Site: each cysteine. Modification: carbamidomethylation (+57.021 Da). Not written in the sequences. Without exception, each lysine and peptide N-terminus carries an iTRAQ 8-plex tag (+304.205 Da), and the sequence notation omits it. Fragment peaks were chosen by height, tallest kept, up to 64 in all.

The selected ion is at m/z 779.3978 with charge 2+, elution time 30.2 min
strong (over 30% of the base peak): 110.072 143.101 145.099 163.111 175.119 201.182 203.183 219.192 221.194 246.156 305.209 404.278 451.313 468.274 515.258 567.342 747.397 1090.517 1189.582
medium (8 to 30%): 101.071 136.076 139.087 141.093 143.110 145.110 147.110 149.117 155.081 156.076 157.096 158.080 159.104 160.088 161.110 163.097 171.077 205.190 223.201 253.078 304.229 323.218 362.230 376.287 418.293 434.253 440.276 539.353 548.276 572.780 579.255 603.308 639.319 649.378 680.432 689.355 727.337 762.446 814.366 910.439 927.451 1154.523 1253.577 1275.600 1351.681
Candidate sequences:
  VYISPDM(+15.99)GEAR (prob. 99%)
Modifications: oxidation on M7
Theoretical neutral mass: 1556.7811 Da
Mass error: -0.1 ppm
Explained intensity: 33%
Bond coverage: 6 of 10
Protein: Putative filamin-A isoform X4 (C7M84_021889, A0A3R7Q393)
Organism: Penaeus vannamei
Stretches of unproven order: S4-D6, M7-E9
Fragment matches:
imm(Y): 136.076
y1: 175.119
y2: 246.156
a1: 376.287
b1: 404.278
y5-CH4SO: 515.258
a2: 539.353
b2: 567.342
y5: 579.255
b3: 680.432
y7-CH4SO: 727.337
precursor-CH4SO(2+): 747.397
y8-CH4SO: 814.366
y9-CH4SO: 927.451
y10-CH4SO: 1090.517
y10: 1154.523

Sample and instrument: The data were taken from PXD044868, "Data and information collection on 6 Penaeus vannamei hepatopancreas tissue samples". The analysed material came from Penaeus vannamei. Cleaved with trypsin. The mass spectrometer was Q Exactive HF.